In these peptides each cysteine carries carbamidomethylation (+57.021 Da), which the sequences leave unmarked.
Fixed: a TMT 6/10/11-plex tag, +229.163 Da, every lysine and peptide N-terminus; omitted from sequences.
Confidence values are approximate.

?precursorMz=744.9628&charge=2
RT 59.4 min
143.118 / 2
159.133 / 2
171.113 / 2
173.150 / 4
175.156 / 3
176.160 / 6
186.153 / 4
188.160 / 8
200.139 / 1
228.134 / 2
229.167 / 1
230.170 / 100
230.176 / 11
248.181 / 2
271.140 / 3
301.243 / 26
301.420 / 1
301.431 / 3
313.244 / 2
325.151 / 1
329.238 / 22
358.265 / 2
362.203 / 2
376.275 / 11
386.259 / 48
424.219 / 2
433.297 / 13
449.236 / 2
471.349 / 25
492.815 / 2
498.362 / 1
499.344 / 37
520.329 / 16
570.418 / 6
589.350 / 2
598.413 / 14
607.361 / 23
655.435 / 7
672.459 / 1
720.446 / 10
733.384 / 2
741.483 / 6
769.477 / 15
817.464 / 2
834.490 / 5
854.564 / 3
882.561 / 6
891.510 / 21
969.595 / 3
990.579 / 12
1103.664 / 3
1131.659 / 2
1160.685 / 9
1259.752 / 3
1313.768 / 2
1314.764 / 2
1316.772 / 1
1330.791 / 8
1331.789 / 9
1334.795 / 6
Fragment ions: y1 at 376.275 | y2 at 433.297 | y3 at 520.329 | y4 at 607.361 | y5 at 720.446 | y6 at 834.490 | y7 at 891.510 | y8 at 990.579 | y9 at 1103.664 | y10 at 1160.685 | b1 at 329.238 | b2 at 386.259 | b3 at 499.344 | b4 at 598.413 | b5 at 655.435 | b6 at 769.477 | b7 at 882.561 | b8 at 969.595 | y4-H2O at 589.350 | y6-NH3 at 817.464 | a1 at 301.243 | a2 at 358.265 | a3 at 471.349 | a4 at 570.418 | a6 at 741.483 | a7 at 854.564 | int. GI-CO at 143.118 | int. GI at 171.113 | int. NL-CO at 200.139 | int. NL at 228.134 | int. VGN at 271.140 | intact tag at 230.170
Possible sequences:
- VGIVGNLSSGK - near certain, 99%
PTMs: only the fixed ones | Formula: C60[13C]8H119N15[15N]2O19 | Monoisotopic mass: 1487.9077 Da | Error: +2.2 ppm | Intensity explained: 84% | Bond coverage: 10 of 10 | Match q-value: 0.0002 | Source protein: Arf-GAP with GTPase, ANK repeat and PH domain-containing protein 3 (Agap3, Q8VHH5) | Location: 129-139 | Precursor neutral mass: 1487.911 Da

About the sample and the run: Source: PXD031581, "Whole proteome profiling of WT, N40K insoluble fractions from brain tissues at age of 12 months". Organism: Mus musculus. Sample conditions: run type: fraction series; material: hippocampus; time: 12 months of age; extract: RIPA-insoluble fraction (8 M urea, 2% SDS); tmt mix: wild type and N40K transgenic; fraction: 30. The proteins were cleaved with trypsin. Recorded with HCD fragmentation (instrument: Q Exactive HF).